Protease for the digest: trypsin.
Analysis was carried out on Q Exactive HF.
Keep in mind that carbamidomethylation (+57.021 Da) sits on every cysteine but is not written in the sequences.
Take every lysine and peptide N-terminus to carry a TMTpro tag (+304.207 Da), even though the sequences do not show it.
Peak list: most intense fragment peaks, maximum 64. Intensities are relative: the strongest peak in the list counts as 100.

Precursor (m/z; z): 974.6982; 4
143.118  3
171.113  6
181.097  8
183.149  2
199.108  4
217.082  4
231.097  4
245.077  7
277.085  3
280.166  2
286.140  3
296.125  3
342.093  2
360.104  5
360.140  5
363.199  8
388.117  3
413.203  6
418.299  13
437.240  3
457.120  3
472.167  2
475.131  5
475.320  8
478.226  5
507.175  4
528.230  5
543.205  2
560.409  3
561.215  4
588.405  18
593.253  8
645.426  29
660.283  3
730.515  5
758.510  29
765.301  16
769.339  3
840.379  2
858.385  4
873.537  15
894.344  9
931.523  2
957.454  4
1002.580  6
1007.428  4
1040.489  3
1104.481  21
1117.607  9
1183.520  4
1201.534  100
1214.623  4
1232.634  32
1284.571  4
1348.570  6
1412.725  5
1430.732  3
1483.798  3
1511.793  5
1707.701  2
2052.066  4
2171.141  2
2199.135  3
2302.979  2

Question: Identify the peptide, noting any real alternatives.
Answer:
  LGLGIDEDDPTVDDTSAAVTEEM[Oxidation]PPLEGDDDTSR (near certain)

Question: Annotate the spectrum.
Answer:
- y_3, 363.199
- y_4, 478.226
- y_5, 593.253
- y_7, 765.301
- y_8, 894.344
- y_9, 1007.428
- y_10, 1104.481
- y_11, 1201.534
- y_12, 1348.570
- y_15, 1707.701
- b_1, 418.299
- b_2, 475.320
- b_3, 588.405
- b_4, 645.426
- b_5, 758.510
- b_6, 873.537
- b_7, 1002.580
- b_8, 1117.607
- b_9, 1232.634
- b_11, 1430.732
- y_11-18, 1183.520
- y_12-64, 1284.571
- y_22-64, 2302.979
- b_9-18, 1214.623
- b_11-18, 1412.725
- b_12-18, 1511.793
- a_3, 560.409
- a_5, 730.515
- int(GL-28), 143.118
- int(GL), 171.113
- int(PT-18), 181.097
- int(PT), 199.108
- int(DT), 217.082
- int(TE), 231.097
- int(DE), 245.077
- int(EM[Oxidation]), 277.085
- int(GID), 286.140
- int(DED-18), 342.093
- int(DED), 360.104
- int(TEE), 360.140
- int(DPTV), 413.203
- int(PPLE), 437.240
- int(DEDD), 475.131
- int(TEEM[Oxidation]), 507.175
- int(PTVDD), 528.230

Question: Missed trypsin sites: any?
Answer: No missed cleavages.

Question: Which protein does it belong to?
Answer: Heat shock protein HSP 90-alpha (Hsp90aa1, P82995), residues 695 to 728; number of other genes with the same peptide: 1.

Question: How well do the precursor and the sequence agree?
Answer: Calculation gives m/z 974.6985, hence an error of -0.3 ppm.

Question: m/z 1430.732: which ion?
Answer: The ion b_11 gives the peak at m/z 1430.732; it corresponds to the first 11 residues (LGLGIDEDDPT), charge 1+.